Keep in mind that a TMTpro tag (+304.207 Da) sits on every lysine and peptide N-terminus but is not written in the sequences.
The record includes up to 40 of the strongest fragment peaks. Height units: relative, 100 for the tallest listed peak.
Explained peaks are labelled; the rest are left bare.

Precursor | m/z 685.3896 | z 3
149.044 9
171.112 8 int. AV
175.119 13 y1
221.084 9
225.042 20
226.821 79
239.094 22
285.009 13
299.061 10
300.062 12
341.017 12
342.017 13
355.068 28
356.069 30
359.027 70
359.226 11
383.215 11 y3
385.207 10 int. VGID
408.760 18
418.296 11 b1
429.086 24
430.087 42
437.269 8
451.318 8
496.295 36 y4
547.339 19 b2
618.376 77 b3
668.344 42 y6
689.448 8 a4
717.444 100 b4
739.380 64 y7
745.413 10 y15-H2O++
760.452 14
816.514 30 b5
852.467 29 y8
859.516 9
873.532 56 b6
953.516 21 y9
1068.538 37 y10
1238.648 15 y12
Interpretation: LEAVVGIDTLAGDIAHR (very high)
Modified residues: only the fixed ones; Elemental formula: C84[13C]7H153N23[15N]2O28; Mass error: -1.1 ppm; Cleavages seen: 14 of 16; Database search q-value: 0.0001; Source protein: histidine kinase (torS, Q6MQG9); Organism: Bdellovibrio bacteriovorus; Precursor neutral mass: 2053.147 Da; Order not fixed by the main ion series: G12-D13, A15-H16

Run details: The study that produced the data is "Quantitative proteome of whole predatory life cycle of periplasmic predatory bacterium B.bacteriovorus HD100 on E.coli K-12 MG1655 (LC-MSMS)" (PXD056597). The sample was prepared from Bdellovibrio bacteriovorus HD100. Recorded for this sample: strain: HD100 and K-12 MG1655; material: cell pellet; genotype: wild type; medium: Ca/HEPES buffer. Proteins were cut into peptides with trypsin. Measurements were performed with Orbitrap Fusion Lumos as the instrument.